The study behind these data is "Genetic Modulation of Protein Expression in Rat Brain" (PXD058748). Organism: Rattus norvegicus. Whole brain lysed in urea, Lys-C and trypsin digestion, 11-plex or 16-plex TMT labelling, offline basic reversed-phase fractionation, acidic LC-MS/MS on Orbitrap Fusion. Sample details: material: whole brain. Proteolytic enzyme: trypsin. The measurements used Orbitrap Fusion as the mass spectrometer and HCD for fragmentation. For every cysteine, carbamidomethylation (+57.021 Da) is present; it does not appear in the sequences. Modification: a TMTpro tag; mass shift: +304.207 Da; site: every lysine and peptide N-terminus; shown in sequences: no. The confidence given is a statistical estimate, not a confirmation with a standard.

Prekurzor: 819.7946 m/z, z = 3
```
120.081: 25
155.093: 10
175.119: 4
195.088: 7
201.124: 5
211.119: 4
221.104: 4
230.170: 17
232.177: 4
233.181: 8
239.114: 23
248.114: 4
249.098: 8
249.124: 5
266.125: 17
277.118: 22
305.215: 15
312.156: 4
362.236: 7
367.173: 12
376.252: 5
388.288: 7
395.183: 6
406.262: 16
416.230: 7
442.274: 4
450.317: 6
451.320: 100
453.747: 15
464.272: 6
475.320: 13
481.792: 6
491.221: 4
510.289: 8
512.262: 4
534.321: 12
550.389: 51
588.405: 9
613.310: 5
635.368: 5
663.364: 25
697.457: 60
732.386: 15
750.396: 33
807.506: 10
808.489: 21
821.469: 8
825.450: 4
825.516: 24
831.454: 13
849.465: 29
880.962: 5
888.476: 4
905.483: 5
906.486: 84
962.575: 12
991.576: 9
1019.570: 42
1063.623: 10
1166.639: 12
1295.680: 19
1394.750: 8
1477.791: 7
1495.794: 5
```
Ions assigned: 120.081: F immonium, 201.124: int(VT), 211.119: int(TH-CO), 221.104: int(TH-H2O), 239.114: int(TH), 249.124: int(FE-CO), 266.125: int(HQ), 277.118: int(FE), 305.215: tag ion, 367.173: int(THQ), 406.262: b1, 451.320: y1, 481.792: y5(2+), 512.262: int(HQFV), 534.321: b2, 550.389: y2, 635.368: a3, 663.364: b3, 697.457: y3, 732.386: b4-H2O, 750.396: b4, 807.506: y4-H2O, 808.489: y4-NH3, 821.469: a5, 825.516: y4, 831.454: b5-H2O, 849.465: b5, 880.962: b13(2+), 888.476: b6-H2O, 906.486: b6, 962.575: y5, 991.576: a7, 1019.570: b7, 1063.623: y6, 1166.639: b8, 1295.680: b9, 1394.750: b10, 1477.791: b11-H2O, 1495.794: b11
Match: TQESVGIFEVTHQFVK
P(correct): 0.99
Also possible: none
Mods: only the fixed ones
Precursor mass error: +2.4 ppm
Cleavages seen: 15 of 15
Precursor neutral mass: 2456.362 Da